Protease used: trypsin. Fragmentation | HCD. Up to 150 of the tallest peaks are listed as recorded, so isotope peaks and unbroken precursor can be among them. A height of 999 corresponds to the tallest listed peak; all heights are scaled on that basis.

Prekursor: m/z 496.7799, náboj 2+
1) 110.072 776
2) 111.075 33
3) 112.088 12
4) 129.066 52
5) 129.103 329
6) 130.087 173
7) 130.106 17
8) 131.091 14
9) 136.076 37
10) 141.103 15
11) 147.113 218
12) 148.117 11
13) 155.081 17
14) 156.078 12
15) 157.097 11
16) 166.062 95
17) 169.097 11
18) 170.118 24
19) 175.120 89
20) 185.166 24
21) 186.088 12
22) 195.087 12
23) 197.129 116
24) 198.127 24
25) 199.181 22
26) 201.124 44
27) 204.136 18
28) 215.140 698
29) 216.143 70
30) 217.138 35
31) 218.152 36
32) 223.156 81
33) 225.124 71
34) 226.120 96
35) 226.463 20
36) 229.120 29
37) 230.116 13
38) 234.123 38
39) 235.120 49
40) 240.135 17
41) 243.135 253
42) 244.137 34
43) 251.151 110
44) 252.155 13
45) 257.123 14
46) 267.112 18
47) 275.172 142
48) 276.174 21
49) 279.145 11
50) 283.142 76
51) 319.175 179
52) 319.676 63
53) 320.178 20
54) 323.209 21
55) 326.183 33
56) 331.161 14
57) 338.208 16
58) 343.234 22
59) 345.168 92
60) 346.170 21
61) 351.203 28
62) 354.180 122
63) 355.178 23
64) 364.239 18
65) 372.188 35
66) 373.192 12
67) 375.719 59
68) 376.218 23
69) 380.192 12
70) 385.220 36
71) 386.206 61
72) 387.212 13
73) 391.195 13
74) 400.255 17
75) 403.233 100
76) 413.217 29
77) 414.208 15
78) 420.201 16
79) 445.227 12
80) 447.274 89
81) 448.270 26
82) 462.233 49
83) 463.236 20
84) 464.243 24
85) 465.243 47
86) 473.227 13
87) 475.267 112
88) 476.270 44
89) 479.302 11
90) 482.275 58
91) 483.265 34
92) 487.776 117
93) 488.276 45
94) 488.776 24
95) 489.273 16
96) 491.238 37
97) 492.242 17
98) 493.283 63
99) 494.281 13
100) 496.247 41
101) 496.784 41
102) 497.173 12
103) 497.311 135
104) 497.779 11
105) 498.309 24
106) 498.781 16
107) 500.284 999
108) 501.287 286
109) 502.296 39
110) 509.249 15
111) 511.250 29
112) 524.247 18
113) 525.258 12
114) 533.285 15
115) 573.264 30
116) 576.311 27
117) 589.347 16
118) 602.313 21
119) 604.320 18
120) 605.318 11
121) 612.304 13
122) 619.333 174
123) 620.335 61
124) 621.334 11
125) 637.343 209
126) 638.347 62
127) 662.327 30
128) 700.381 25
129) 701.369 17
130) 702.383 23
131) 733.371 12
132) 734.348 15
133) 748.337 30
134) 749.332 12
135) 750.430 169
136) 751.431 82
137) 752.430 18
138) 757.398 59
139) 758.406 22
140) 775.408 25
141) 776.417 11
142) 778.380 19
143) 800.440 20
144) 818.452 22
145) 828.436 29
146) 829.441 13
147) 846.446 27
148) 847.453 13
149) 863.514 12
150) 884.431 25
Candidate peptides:
  EIIHPQGAK (99%)
Mods: none | Chemical formula: C44H73N13O13 | Monoisotopic mass: 991.5451 Da | Explained intensity: 73% | Bond coverage: 8 of 8 | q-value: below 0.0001 | Neutral mass: 991.545 Da | Order taken from the database: none
Labelled peaks:
* 500.28 = y5
* 110.07 = Imm-H
* 215.14 = a2
* 129.10 = y1-H2O
* 501.29 = y5 M+1
* 243.14 = b2
* 147.11 = y1
* 637.34 = y6
* 319.18 = y6++
* 130.09 = y1-NH3
* 750.43 = y7
* 275.17 = y3
* 354.18 = PQGA internal
* 487.78 = precursor-H2O++
* 475.27 = b4-H2O
* 251.15 = IH internal
* 403.23 = y4
* 226.12 = PQ internal
* 751.43 = y7 M+1
* 223.16 = IH-CO internal
* 283.14 = PQG internal
* 225.12 = b2-H2O
* 216.14 = a2 M+1
* 319.68 = y6++ M+1
* 493.28 = b4
* 638.35 = y6 M+1
* 386.21 = y4-NH3
* 375.72 = y7++
* 757.40 = b7-H2O
* 129.07 = GA internal
* 235.12 = HP internal
* 488.28 = precursor-H2O++ M+1
* 476.27 = b4-H2O M+1
* 201.12 = y2-NH3
* 496.78 = precursor++
* 385.22 = y4-H2O
* 218.15 = y2
* 244.14 = b2 M+1
* 483.27 = y5-NH3
* 111.08 = Imm-H M+1
* 828.44 = b8-H2O
* 846.45 = b8
* 775.41 = b7
* 700.38 = b6-H2O
* 198.13 = PQ-CO internal
* 488.78 = precursor-H2O++ M+2
* 376.22 = y7++ M+1
* 818.45 = a8
* 758.41 = b7-H2O M+1
* 276.17 = y3 M+1
* 320.18 = y6++ M+2
* 752.43 = y7 M+2
* 130.11 = y1-H2O M+1
* 701.37 = b6-NH3
* 338.21 = b3-H2O
* 420.20 = HPQG internal
* 257.12 = QGA internal
* 131.09 = y1-NH3 M+1
* 252.16 = IH internal M+1
* 387.21 = y4-NH3 M+1
* 847.45 = b8 M+1
* 829.44 = b8-H2O M+1
* 863.51 = y8
* 186.09 = QG internal
* 776.42 = b7 M+1
* 148.12 = y1 M+1